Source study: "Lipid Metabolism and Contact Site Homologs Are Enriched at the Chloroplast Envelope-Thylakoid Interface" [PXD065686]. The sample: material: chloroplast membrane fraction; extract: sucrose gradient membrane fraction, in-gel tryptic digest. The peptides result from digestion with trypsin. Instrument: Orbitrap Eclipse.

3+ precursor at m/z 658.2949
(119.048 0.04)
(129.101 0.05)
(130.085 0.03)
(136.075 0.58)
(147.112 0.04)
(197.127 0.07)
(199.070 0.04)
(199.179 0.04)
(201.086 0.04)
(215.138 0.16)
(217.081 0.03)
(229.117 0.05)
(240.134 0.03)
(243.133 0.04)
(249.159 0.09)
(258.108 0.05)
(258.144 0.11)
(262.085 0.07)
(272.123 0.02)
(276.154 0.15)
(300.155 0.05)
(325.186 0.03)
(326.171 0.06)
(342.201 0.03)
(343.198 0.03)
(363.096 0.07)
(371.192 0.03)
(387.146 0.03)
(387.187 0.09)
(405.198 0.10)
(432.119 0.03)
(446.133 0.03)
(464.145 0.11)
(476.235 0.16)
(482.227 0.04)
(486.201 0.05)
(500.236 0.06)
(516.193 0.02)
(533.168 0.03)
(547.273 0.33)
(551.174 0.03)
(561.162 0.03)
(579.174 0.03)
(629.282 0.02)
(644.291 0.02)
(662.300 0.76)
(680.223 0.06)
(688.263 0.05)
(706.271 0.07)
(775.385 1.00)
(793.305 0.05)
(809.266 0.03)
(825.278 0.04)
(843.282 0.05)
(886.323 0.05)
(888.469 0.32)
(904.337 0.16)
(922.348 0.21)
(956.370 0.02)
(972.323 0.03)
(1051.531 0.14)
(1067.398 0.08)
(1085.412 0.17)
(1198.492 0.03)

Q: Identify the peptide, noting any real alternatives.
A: EITC[Carbamidomethyl]SDSEYILDAAEEK
Confidence: firm

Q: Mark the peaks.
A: y1 at 147.11, y2 at 276.15, y3 at 405.20, y4 at 476.24, y5 at 547.27, y6 at 662.30, y7 at 775.39, y8 at 888.47, y9 at 1051.53, b2 at 243.13, b6 at 706.27, b7 at 793.31, b8 at 922.35, b9 at 1085.41, b10 at 1198.49, y1-18 at 129.10, y1-17 at 130.09, y2-18 at 258.14, y3-18 at 387.19, y6-18 at 644.29, b3-18 at 326.17, b4-18 at 486.20, b6-18 at 688.26, b8-18 at 904.34, b9-18 at 1067.40, a2 at 215.14, int(SE-18) at 199.07, int(AE) at 201.09, int(SE) at 217.08, int(LD) at 229.12, int(DAA) at 258.11, int(TC[Carbamidomethyl]) at 262.09, int(AAE) at 272.12, int(LDA) at 300.16, int(ILD) at 342.20, int(C[Carbamidomethyl]SD) at 363.10, int(LDAA) at 371.19, int(TC[Carbamidomethyl]SD) at 464.15, imm Y at 136.08

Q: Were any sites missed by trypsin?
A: The peptide contains none.

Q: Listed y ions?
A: y1, y2, y3, y4, y5, y6, y7, y8 and y9.